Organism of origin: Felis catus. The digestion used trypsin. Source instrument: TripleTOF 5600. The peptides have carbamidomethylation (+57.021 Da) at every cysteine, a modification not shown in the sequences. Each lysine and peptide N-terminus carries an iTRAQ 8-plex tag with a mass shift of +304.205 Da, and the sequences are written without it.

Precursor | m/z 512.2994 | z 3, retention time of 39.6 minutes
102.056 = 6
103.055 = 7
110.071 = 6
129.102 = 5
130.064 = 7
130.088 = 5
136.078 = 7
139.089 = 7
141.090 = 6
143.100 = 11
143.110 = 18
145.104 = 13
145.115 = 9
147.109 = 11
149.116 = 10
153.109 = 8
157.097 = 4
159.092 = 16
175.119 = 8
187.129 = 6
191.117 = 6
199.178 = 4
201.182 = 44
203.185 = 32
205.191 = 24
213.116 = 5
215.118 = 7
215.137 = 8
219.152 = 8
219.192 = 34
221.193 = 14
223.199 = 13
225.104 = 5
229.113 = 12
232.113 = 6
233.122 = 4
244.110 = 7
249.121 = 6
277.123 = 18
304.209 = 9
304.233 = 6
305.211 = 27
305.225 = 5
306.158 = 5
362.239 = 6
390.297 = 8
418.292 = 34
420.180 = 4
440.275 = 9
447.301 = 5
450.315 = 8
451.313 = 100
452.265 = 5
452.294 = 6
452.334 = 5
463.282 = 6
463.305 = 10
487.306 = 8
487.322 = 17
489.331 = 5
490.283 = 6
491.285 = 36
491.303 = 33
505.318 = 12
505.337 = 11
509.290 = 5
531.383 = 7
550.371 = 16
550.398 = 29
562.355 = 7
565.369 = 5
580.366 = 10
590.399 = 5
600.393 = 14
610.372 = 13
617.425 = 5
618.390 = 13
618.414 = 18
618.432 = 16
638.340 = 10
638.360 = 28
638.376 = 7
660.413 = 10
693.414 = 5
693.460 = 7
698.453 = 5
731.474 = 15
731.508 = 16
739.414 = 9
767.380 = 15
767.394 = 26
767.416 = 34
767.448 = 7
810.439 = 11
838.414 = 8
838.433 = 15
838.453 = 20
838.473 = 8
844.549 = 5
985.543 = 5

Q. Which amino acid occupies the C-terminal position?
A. Residue: lysine (K).

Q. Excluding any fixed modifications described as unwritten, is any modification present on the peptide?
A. No.

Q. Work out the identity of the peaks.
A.
immonium W 159.092
whole tag 305.211
y(1) 451.313
b(1) 491.285
b(2) 638.360
b(3) 767.394
a(4) 810.439
b(4) 838.433

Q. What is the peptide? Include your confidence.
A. WFEAFVK, probability 99%

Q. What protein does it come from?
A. DnaJ homolog subfamily C member 2 (DNAJC2, A0ABI7XUT0), residues 36 to 42.

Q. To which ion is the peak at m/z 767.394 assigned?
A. Peak m/z 767.394 -> b(3): the first 3 residues (WFE), charge 1+.

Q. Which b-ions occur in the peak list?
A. b1, b2, b3 and b4.

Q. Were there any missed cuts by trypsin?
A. No, none.